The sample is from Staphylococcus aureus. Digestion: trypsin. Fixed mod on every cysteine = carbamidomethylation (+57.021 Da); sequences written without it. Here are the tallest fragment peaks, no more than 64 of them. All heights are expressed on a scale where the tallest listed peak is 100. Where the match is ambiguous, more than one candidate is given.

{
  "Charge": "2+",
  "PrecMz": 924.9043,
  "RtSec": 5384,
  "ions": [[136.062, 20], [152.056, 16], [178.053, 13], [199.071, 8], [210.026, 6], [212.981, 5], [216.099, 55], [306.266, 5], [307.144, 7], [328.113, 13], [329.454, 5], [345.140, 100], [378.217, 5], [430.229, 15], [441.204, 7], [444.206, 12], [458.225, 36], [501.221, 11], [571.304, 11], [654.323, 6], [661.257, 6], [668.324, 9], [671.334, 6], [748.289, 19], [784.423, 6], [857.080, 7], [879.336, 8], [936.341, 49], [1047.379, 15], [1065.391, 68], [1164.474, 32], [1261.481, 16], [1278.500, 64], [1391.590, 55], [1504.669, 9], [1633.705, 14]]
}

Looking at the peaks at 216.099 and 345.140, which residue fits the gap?
Observed 129.041, residue mass 129.043, matched to glutamate (E).

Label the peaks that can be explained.
307.144 -> y2+; 444.206 -> y3+; 501.221 -> y4+; 661.257 -> y5+; 748.289 -> y6+; 879.336 -> y7+; 936.341 -> y8+; 1065.391 -> y9+; 1164.474 -> y10+; 1278.500 -> y11+; 1391.590 -> y12+; 1504.669 -> y13+; 1633.705 -> y14+; 216.099 -> b2+; 345.140 -> b3+; 458.225 -> b4+; 571.304 -> b5+; 784.423 -> b7+; 1047.379 -> y9-H2O+; 1261.481 -> y11-NH3+; 199.071 -> b2-NH3+; 328.113 -> b3-NH3+; 441.204 -> b4-NH3+; 668.324 -> b6-NH3+; 430.229 -> a4+

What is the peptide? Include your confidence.
SQEILNVEGMSCGHCK
Conf.: 99%

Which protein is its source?
Copper chaperone CopZ (copZ, Q99R79), residues 2 to 17.

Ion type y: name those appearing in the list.
y2, y3, y4, y5, y6, y7, y8, y9, y10, y11, y12, y13 and y14.

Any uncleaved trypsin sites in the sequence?
Zero missed sites.

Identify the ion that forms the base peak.
The peak at m/z 345.140 comes from b3+, that is, the first 3 residues (SQE), charge 1+.